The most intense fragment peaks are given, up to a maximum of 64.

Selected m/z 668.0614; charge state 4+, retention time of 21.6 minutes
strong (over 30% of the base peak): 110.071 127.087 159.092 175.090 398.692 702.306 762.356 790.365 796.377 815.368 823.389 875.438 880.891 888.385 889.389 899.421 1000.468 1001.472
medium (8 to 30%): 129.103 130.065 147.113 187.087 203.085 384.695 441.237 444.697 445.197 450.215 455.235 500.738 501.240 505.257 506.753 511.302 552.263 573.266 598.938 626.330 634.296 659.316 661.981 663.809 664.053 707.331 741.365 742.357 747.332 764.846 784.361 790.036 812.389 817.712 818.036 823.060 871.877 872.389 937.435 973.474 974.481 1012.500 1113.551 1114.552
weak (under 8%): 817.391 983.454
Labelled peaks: y_4+ = 505.26, y_5+ = 634.30, y_6+ = 762.36, y_7+ = 875.44, y_8+ = 1012.50, y_8++ = 506.75, y_12++ = 707.33, y_14++ = 815.37, y_15++ = 880.89, y_16++ = 937.44, y_19+++ = 747.33, y_20+++ = 790.04, y_21+++ = 823.06, b_2+ = 203.09, b_6+ = 659.32, b_7+ = 796.38, b_7++ = 398.69, b_8++ = 455.24, b_14++ = 764.85, b_16+++ = 598.94, y_15-H2O++ = 871.88, b_16-NH3++ = 889.39, a_2+ = 175.09, p-NH3++++ = 663.81, H immonium = 110.07, y_20+++ 13C = 790.37, y_21+++ 13C = 823.39
Candidates: {"AMVKDNHLMTDGNTEHLQECINR": "99%"}
Modified residues: none | Monoisotopic mass: 2668.2156 Da | Mass error: +0.3 ppm | Intensity explained: 47% | Organism: Akkermansia muciniphila | Measured neutral mass: 2668.216 Da | Order taken from the database: A1-M2, D5-N6, T10-D11, G12-T14, C20-R23
Probably co-isolated: RGEETEWITSADDHNIK/3 at m/z 667.65, with y_1+ = 147.11, y_4+ = 511.30, b_5+ = 573.27, y_5+ = 626.33, b_6+ = 702.31, y_7+ = 812.39, b_7+ = 888.39, y_8+ = 899.42, y_9+ = 1000.47, b_8+ = 1001.47, y_10+ = 1113.55

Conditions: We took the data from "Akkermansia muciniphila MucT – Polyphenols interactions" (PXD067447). Sample organism: Akkermansia muciniphila ATCC BAA-835. Peptides were generated by digestion with trypsin. Which instrument and fragmentation? Orbitrap Exploris 480 and HCD.